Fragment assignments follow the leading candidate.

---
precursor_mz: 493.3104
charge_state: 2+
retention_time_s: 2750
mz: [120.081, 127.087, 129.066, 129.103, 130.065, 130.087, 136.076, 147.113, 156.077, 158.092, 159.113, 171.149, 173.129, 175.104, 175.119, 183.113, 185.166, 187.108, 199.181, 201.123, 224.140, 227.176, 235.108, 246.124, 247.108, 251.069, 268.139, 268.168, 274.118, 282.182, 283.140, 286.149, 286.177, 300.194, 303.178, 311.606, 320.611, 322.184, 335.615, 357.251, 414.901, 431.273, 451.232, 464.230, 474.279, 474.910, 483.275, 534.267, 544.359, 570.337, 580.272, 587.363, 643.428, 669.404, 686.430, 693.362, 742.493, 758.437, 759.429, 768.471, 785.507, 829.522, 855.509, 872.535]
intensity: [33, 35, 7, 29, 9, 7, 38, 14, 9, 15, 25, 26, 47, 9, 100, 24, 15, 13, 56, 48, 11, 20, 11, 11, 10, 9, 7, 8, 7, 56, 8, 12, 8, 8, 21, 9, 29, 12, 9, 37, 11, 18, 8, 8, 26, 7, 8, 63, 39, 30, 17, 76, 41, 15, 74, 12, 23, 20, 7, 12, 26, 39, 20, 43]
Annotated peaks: y1 175.119, y4 587.363, y5 686.430, b3-H2O 282.182, b2 201.123, a2 173.129, y7 872.535, y4-NH3 570.337, y3 474.279, y6 785.507, int(SV-CO) 159.113, b2-H2O 183.113, y2 303.178, y7-NH3 855.509, y5-NH3 669.404, y1-NH3 158.092, int(SV) 187.108, y6-NH3 768.471, y2-NH3 286.149, int(SVV) 286.177, b3 300.194, int(SVV-H2O) 268.168
What it could be:
1) ISVVLK[+43.0058]QR, probability 90%
PTMs: carbamylation on K6
Calculated mass: 984.6080 Da
Error: -1.8 ppm
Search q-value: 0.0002
Taxon: Salpingoeca rosetta
Precursor neutral mass: 984.606 Da

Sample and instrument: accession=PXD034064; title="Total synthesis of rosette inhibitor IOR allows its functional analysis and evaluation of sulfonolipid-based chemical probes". The protease used was trypsin.